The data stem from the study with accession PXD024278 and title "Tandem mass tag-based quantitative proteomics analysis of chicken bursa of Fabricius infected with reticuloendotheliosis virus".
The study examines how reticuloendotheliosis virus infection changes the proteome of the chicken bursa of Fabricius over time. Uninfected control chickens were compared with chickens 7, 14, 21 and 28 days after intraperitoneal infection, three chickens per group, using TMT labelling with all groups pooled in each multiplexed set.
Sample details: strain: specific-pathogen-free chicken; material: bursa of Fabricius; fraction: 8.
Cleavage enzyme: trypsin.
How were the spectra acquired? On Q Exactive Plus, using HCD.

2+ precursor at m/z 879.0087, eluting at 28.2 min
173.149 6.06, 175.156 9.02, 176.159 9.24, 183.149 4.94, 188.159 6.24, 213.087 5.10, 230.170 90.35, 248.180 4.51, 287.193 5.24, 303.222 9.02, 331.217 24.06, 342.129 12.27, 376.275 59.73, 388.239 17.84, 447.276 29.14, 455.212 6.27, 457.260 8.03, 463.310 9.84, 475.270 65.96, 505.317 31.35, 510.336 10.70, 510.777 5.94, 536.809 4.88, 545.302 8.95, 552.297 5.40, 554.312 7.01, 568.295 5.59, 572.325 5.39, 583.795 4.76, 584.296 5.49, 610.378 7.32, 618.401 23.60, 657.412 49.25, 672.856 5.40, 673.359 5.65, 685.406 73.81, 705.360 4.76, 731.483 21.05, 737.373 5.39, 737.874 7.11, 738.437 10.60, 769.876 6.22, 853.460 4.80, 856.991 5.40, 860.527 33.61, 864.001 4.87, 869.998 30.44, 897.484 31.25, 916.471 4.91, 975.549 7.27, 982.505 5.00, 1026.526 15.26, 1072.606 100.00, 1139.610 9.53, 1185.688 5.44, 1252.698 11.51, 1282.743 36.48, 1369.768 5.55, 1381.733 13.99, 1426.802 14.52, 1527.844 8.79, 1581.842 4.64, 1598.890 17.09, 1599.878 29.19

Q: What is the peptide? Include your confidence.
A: (+229.16)-TGSPIPDELLEK(+229.16)
Confidence in the match: 99%

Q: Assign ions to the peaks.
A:
ion	m/z
y1	376.275
y2	505.317
y3	618.401
y4	731.483
y5	860.527
y6	975.549
y7	1072.606
y7(2+)	536.809
y8	1185.688
y9	1282.743
y10	1369.768
y11	1426.802
b1	331.217
b2	388.239
b3	475.270
b4	572.325
b5	685.406
b7	897.484
b8	1026.526
b9	1139.610
b10	1252.698
b11	1381.733
b3-18	457.260
b4-18	554.312
a1	303.222
a3	447.276
a5	657.412
precursor-18(2+)	869.998
int. PD	213.087
int. PDE	342.129
int. IPDE	455.212
int. PDELL	568.295
tag ion	230.170

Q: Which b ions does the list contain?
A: b1, b2, b3, b4, b5, b7, b8, b9, b10 and b11.

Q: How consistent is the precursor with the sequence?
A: The m/z calculates to 879.0085, so the error is +0.2 ppm.

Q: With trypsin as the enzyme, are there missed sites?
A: No missed sites.